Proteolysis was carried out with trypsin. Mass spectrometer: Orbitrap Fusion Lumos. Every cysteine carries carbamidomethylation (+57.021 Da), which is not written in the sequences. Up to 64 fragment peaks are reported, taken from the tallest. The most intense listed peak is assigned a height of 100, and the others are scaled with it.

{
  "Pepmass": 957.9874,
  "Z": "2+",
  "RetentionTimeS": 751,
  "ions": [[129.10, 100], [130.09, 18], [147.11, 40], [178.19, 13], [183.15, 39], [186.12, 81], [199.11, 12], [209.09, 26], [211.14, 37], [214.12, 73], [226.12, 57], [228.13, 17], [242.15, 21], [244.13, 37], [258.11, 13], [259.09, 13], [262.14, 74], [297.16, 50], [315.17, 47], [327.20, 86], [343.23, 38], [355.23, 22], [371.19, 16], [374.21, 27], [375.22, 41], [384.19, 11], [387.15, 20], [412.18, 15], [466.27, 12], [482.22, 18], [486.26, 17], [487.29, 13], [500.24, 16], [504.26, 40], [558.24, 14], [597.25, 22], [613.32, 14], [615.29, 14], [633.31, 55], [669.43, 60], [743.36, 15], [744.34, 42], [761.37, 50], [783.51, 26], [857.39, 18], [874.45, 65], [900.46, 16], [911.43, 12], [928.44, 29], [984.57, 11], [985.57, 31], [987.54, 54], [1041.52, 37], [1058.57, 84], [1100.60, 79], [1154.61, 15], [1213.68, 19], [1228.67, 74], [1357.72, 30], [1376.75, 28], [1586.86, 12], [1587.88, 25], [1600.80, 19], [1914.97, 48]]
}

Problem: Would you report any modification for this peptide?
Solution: Nope.

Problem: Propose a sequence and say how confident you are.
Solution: DKANEEGLALLQEEIDK - 0.99

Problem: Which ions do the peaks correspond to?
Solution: y1-H2O = 129.10 | y1-NH3 = 130.09 | y1 = 147.11 | b2-H2O = 226.12 | int LQ = 242.15 | b2 = 244.13 | int QE = 258.11 | int EE = 259.09 | y2 = 262.14 | b3-H2O = 297.16 | b3 = 315.17 | int LLQ = 355.23 | int LQE = 371.19 | y3 = 375.22 | int QEE = 387.15 | b4-NH3 = 412.18 | y4-H2O = 486.26 | int LQEE = 500.24 | y4 = 504.26 | b5 = 558.24 | y5 = 633.31 | y6-H2O = 743.36 | y6-NH3 = 744.34 | y6 = 761.37 | b8 = 857.39 | y7 = 874.45 | b9 = 928.44 | y8 = 987.54 | b10 = 1041.52 | y9 = 1058.57 | b11 = 1154.61 | y11 = 1228.67 | y12 = 1357.72 | y14 = 1600.80 | precursor = 1914.97

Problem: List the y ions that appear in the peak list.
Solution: y1, y2, y3, y4, y5, y6, y7, y8, y9, y11, y12 and y14.

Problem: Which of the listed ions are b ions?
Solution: b2, b3, b5, b8, b9, b10 and b11.

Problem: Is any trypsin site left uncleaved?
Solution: Uncut after K2; total 1.